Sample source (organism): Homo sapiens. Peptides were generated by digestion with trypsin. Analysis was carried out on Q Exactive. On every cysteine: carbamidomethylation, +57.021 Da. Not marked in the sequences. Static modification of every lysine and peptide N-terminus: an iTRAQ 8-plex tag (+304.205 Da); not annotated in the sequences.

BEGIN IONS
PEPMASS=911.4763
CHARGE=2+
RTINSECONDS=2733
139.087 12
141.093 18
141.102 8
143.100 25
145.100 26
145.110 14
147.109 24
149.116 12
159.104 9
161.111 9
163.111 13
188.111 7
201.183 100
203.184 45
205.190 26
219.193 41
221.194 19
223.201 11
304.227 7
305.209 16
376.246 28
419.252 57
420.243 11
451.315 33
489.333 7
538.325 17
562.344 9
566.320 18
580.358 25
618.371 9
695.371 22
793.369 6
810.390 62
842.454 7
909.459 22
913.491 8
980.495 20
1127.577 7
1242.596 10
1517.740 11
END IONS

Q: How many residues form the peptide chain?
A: A total of 10 residues.

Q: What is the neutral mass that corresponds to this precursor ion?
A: 1820.938 Da = 2 × (m/z − 1.00728).

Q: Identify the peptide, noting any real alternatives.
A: NFEDVAFDEK
Chance of being right: 0.99

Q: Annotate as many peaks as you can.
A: y1 451.32; y2 580.36; y4 842.45; y5 913.49; b1 419.25; b2 566.32; b3 695.37; b4 810.39; b5 909.46; b6 980.50; b7 1127.58; b8 1242.60; y2-H2O 562.34; b4-NH3 793.37; a2 538.33; cleaved tag 305.21

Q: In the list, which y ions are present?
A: y1, y2, y4 and y5.

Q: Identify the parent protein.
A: Protein disulfide-isomerase (P4HB, P07237), residues 376 to 385.

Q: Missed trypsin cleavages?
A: No missed cleavages.

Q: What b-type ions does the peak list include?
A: b1, b2, b3, b4, b5, b6, b7 and b8.